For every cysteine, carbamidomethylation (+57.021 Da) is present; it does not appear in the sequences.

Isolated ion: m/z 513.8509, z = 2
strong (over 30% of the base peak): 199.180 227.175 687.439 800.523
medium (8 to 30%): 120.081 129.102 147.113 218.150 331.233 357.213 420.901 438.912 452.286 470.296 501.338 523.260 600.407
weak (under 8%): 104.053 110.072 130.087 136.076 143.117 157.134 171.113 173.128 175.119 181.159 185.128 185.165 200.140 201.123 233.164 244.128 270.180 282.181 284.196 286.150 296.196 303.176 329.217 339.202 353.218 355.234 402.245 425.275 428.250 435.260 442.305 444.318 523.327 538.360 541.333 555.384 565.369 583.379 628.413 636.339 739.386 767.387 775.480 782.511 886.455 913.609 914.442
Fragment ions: y_1-H2O+ at 129.10, y_1-NH3+ at 130.09, internal-GI-CO at 143.12, y_1+ at 147.11, internal-LA-CO at 157.13, internal-GI at 171.11, internal-LA at 185.13, a_2+ at 199.18, y_2-H2O+ at 200.14, y_2-NH3+ at 201.12, y_2+ at 218.15, b_2+ at 227.18, internal-SVG at 244.13, internal-VGI at 270.18, internal-GIL at 284.20, y_3+ at 331.23, internal-GILA at 355.23, internal-LSVG at 357.21, y_4+ at 444.32, y_5+ at 501.34, a_6+ at 555.38, b_6-H2O+ at 565.37, b_6+ at 583.38, y_6+ at 600.41, y_7+ at 687.44, y_8-H2O+ at 782.51, y_8+ at 800.52, y_9+ at 913.61
Assignment: LLLSVGILAK - 99%
Modified residues: none
Monoisotopic mass: 1025.6849 Da
Explained intensity: 66%
From protein: CMP-sialic acid transporter (SLC35A1, P78382)
Position in protein: 56-65
Organism: Homo sapiens
Measured neutral mass: 1025.687 Da

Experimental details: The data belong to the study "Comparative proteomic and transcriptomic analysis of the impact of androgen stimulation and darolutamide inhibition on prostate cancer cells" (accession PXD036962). Source species: Homo sapiens. Experimental condition: strain: VCaP; material: prostate cancer cell line. The proteins were cleaved with trypsin. Instrument = Q Exactive Plus; fragmentation = HCD.